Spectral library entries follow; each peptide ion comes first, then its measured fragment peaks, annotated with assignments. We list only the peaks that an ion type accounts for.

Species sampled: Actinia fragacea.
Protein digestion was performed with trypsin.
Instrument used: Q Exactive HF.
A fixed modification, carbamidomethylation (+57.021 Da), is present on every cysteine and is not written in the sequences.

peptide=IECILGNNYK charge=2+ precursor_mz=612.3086
102.055 <9> immonium E
129.102 <26> y1-18
130.086 <9> y1-17
133.043 <42> immonium C(cam)
136.076 <12> immonium Y
147.113 <18> y1
215.139 <66> a2
243.134 <44> b2
246.127 <47> int(CI-28)
272.070 <8> int(EC-18)
274.121 <21> int(CI)
286.114 <7> int(GNN)
290.080 <11> int(EC)
310.176 <12> y2
385.153 <10> b3-18
403.164 <49> b3
407.192 <6> y3-17
424.217 <14> y3
538.262 <12> y4
578.256 <8> y5-17
595.282 <82> y5
691.338 <10> y6-17
708.365 <100> y6
821.450 <34> y7
964.456 <8> y8-17
981.480 <51> y8
1110.525 <16> y9
Estimated probability: 99%

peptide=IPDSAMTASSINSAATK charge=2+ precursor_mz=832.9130
147.113 <14> y1
183.149 <18> a2
211.143 <17> b2
213.086 <32> int(PD)
248.160 <26> y2
300.118 <38> int(PDS)
319.197 <20> y3
326.170 <17> b3
371.155 <44> int(PDSA)
390.233 <12> y4
456.244 <18> a5
466.229 <14> b5-18
477.266 <15> y5
484.239 <20> b5
502.193 <27> int(PDSAM)
591.309 <22> y6
603.241 <11> int(PDSAMT)
615.276 <11> b6
767.362 <18> y16-18(2+)
767.862 <23> y16-18(2+) isotope
776.368 <46> y16(2+)
791.424 <20> y8
823.902 <10> p-18(2+)
824.405 <16> p-18(2+) isotope
878.455 <65> y9
949.493 <61> y10
1050.540 <100> y11
1181.582 <55> y12
1252.614 <21> y13
1339.651 <19> y14
1340.653 <19> y14 isotope
1454.679 <29> y15
1551.720 <11> y16
Estimated probability: 99%

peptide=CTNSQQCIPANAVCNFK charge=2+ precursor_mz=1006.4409
133.043 <4> a1
202.082 <3> int(NS)
234.090 <4> a2
262.085 <10> b2
294.180 <4> y2
354.176 <6> int(PANA)
358.116 <7> b3-18
376.127 <7> b3
408.223 <6> y3
445.149 <5> b4-18
453.244 <3> int(PANAV)
463.159 <9> b4
504.186 <3> int(SQQC)
551.225 <3> y4-17
568.253 <25> y4
573.205 <3> b5-18
574.190 <3> b5-17
591.216 <6> b5
667.321 <9> y5
701.263 <4> b6-18
702.249 <5> b6-17
719.273 <6> b6
738.354 <6> y6
852.401 <8> y7
862.282 <5> b7-17
923.435 <3> y8
975.364 <4> b8-17
1003.461 <9> y9-17
1020.490 <100> y9
1133.573 <11> y10
1293.606 <13> y11
1404.632 <7> y12-17
1421.654 <7> y12
Estimated probability: 99%

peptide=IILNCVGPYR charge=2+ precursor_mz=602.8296
133.043 <6> immonium C(cam)
136.075 <17> immonium Y
175.118 <13> y1
199.180 <74> a2
227.175 <42> b2
228.134 <7> int(LN)
388.164 <7> int(LNC)
435.234 <6> y3
475.228 <6> y4-17
492.255 <38> y4
591.323 <19> y5
751.353 <21> y6
865.396 <51> y7
961.455 <6> y8-17
978.480 <100> y8
1091.567 <11> y9
Estimated probability: 99%

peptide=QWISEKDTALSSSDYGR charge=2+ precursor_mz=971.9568
201.122 <4> int(IS)
287.149 <17> a2
297.133 <10> b2-18
315.144 <28> b2
395.202 <19> y3
410.218 <6> b3-18
411.201 <6> b3-17
428.228 <10> b3
749.333 <4> y14-18(2+)
758.345 <9> y14(2+)
771.324 <20> y7
814.887 <11> y15(2+)
870.389 <5> b7-17
884.406 <12> y8
907.921 <6> y16(2+)
955.442 <11> y9
962.951 <54> p-18(2+)
963.449 <100> p-17(2+)
1056.490 <21> y10
1171.521 <31> y11
1299.618 <18> y12
1428.652 <8> y13
1515.687 <32> y14
1531.681 <5> b14-17
1628.758 <13> y15
Estimated probability: 99%

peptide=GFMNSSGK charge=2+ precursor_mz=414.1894
104.053 <25> immonium M
120.081 <70> immonium F
129.102 <11> y1-18
130.086 <2> y1-17
147.112 <5> y1
177.102 <100> a2
186.123 <3> y2-18
202.082 <3> int(NS)
204.134 <13> y2
205.097 <16> b2
246.090 <6> int(MN)
273.155 <2> y3-18
291.165 <15> y3
312.144 <1> y6(2+)
315.111 <1> int(MNS-18)
333.122 <2> int(MNS)
360.186 <3> y4-18
378.197 <20> y4
474.229 <3> y5-18
475.212 <8> y5-17
492.239 <33> y5
605.267 <3> y6-18
606.254 <4> y6-17
623.279 <62> y6
Estimated probability: 99%